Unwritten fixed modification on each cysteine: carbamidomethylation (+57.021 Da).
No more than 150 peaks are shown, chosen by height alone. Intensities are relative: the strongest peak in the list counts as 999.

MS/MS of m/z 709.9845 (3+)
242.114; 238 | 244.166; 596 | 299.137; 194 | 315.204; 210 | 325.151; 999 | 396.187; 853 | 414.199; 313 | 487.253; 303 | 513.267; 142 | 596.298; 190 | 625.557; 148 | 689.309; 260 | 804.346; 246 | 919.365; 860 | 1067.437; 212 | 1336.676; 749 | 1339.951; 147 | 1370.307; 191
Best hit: (ac)-AQTAVTFSDVFDDSDGDAPK [good, 90%]
Theoretical neutral mass: 2126.9280 Da
Explained intensity: 73%
Bonds covered: 9 of 19
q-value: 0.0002
Order not fixed by the main ion series: A1-Q2, T3-A4, T6-F11, S14-D15, G16-D17, P19-K20
Matched peaks:
ion	m/z
b3-H2O	325.151
y9	919.365
b4-H2O	396.187
y2	244.166
b4	414.199
y5	487.253
y7	689.309
y8	804.346
b2	242.114
y3	315.204
b5	513.267

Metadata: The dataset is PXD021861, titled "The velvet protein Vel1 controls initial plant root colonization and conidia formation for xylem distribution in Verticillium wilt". The sample was taken from Verticillium dahliae JR2. Protease: trypsin. Acquisition was done on Q Exactive HF. The software merged each recognised isotope cluster into one peak at charge 1.